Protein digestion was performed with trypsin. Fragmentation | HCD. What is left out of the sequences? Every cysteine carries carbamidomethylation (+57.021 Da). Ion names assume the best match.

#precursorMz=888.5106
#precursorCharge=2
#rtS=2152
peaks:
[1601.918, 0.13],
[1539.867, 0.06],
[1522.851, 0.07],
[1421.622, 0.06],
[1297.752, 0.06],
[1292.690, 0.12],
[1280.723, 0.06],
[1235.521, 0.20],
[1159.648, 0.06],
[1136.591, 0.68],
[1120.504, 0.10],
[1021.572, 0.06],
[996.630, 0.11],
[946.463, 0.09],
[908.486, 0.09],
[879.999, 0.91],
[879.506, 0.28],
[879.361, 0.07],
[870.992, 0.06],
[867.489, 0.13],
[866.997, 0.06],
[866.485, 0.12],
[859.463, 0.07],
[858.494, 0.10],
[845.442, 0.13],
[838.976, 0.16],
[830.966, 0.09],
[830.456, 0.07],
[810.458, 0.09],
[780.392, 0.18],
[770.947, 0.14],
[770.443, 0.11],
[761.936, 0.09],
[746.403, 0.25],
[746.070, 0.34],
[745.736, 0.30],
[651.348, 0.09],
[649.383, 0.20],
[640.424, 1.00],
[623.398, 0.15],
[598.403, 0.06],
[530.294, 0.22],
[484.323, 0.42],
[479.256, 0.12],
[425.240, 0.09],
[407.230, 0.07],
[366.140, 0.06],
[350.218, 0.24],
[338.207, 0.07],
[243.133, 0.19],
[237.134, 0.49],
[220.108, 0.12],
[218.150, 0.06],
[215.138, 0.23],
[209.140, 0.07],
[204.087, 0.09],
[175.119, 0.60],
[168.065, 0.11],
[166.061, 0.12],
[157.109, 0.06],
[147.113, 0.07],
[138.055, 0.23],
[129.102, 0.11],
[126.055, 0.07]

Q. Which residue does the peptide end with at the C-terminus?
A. R = arginine.

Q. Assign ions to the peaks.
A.
y1-H2O 157.109
y1 175.119
a2 209.140
internal LE-CO 215.138
b2 237.134
internal LE 243.133
b3 350.218
b4 479.256
y4 484.323
y5-NH3 623.398
y5 640.424
y11^2 649.383
b6 651.348
y13-NH3^2 761.936
y13^2 770.443
y13^2 13C 770.947
b7 780.392
y14-NH3^2 830.456
y14^2 838.976
p-H2O^2 879.506
p-NH3^2 879.999
b8 908.486
y8 996.630
b9 1021.572
b10 1136.591
y11-NH3 1280.723
b11 1292.690
y11 1297.752
y13-NH3 1522.851
y13 1539.867
b14 1601.918

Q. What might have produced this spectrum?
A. {"VHLETAEKLDRPLVR": "99%"}